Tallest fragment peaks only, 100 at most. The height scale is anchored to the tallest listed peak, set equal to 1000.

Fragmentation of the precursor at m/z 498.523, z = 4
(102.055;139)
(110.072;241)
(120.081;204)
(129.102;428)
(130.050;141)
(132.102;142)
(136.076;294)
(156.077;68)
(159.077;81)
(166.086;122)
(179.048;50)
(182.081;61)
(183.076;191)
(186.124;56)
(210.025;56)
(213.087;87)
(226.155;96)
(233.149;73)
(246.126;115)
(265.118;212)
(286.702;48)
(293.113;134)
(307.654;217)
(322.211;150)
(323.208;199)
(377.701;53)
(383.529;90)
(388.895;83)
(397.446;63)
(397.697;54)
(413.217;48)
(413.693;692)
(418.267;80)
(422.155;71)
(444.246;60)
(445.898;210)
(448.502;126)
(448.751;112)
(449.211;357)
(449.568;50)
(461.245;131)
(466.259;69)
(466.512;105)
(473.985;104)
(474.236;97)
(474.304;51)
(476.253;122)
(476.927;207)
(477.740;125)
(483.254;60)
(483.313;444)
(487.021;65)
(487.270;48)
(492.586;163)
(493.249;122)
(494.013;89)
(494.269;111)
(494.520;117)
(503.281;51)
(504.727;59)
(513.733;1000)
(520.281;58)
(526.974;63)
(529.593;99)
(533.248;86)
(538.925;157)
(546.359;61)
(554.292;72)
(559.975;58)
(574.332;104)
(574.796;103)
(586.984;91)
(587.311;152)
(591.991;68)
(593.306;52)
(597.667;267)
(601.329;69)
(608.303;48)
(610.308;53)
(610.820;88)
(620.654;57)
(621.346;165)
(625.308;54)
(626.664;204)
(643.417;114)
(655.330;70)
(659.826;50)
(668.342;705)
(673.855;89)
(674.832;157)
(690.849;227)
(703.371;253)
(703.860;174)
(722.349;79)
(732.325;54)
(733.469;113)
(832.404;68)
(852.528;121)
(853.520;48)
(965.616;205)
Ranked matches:
#1 [Acetyl]-SAPDEGRRDPPKPKGKTL (99%)
Mods: acetylation on the N-terminus
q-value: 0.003
From protein: Perilipin-4 (PLIN4, Q96Q06)
Taxon: Homo sapiens
Measured neutral mass: 1990.063 Da
Assignments: 102.055 a1; 130.050 b1; 132.102 y1; 183.076 b2-H2O; 233.149 y2; 322.211 y6 2+; 323.208 internal PPK; 418.267 y4; 448.502 y16 4+; 448.751 y16 4+ isotope; 466.259 y17 4+; 466.512 y17 4+ isotope; 474.304 y9-H2O 2+; 483.313 y9 2+; 494.013 parent-H2O 4+; 494.269 parent-NH3 4+; 494.520 parent-NH3 4+ isotope; 504.727 b9-H2O 2+; 513.733 b9 2+; 526.974 y14 3+; 546.359 y5; 586.984 b16 3+; 597.667 y16 3+; 620.654 b17 3+; 621.346 y17 3+; 643.417 y6; 674.832 b12 2+; 965.616 y9

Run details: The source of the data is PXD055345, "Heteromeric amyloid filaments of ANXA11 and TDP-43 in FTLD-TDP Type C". Species: Homo sapiens. Cleaved with chymotrypsin. Spectra from Q Exactive Plus, fragmentation method HCD.